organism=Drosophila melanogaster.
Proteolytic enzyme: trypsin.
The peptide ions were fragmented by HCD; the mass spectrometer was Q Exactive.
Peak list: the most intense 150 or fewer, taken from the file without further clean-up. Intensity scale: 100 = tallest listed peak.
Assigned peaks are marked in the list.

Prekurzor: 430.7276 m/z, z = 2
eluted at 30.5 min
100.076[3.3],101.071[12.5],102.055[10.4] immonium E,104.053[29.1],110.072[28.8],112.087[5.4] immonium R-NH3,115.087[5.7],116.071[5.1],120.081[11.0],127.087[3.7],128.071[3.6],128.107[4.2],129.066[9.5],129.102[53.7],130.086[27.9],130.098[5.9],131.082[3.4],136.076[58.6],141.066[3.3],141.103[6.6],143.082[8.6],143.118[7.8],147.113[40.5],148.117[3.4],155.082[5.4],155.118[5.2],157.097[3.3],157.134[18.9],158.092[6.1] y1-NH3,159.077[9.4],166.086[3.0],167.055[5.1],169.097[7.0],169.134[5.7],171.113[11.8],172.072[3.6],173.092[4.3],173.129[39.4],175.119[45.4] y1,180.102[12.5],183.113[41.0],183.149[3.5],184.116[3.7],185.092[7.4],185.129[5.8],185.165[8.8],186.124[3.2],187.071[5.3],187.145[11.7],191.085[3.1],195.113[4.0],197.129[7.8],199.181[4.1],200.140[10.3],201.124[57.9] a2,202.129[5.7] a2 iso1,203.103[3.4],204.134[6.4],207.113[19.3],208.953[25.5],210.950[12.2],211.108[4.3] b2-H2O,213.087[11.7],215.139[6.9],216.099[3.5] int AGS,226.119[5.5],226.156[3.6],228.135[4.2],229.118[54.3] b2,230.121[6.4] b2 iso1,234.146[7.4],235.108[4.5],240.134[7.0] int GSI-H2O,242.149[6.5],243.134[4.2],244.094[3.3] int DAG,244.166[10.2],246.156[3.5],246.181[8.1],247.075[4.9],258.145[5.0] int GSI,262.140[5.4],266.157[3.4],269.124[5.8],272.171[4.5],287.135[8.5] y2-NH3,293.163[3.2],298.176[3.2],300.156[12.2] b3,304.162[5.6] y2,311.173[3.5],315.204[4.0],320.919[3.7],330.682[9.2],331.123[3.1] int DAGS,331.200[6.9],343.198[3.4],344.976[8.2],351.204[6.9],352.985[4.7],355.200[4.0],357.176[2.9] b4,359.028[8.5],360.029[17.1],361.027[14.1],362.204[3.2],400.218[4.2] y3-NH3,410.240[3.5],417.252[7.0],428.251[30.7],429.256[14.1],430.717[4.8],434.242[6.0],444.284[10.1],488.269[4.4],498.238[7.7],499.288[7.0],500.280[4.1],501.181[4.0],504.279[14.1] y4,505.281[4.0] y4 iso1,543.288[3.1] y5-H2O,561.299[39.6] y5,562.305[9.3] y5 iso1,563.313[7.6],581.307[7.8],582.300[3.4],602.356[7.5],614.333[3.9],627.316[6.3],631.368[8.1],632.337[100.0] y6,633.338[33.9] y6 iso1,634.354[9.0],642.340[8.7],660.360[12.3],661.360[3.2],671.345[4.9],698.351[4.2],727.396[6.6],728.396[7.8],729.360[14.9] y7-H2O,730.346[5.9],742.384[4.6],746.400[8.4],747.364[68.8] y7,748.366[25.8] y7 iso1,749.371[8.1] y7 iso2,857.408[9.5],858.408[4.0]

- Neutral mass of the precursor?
  Computed: 859.441 Da. Method: (m/z − 1.00728) × 2.

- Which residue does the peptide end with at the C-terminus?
  R, arginine.

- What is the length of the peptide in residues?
  It contains 8 residues.

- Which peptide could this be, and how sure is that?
  LDAGSIER (99%)

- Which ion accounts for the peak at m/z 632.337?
  The peak at m/z 632.337 is the ion y6, which here means the last 6 residues (AGSIER), charge 1+.

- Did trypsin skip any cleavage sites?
  None were missed.

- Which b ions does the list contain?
  b2, b3 and b4.

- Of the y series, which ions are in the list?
  y1, y2, y4, y5, y6 and y7.